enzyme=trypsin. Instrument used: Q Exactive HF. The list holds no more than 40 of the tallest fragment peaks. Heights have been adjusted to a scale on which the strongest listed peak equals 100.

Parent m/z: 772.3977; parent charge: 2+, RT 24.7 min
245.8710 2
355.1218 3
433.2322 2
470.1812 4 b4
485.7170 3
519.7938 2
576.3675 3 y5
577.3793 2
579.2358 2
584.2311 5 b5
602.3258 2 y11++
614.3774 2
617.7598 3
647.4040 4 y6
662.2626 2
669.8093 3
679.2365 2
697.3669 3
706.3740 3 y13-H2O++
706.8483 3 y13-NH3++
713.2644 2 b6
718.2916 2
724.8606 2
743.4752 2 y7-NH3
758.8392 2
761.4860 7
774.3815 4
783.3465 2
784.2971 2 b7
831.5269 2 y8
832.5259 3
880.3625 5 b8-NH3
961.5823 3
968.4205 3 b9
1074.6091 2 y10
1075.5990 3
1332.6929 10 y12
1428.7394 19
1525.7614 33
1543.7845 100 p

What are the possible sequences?
NPEENEAIASITKK, 99%

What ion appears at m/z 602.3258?
m/z 602.3258 is due to y11++, that is, the last 11 residues (ENEAIASITKK), charge 2+.

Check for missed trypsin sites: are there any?
missed=1; after K13.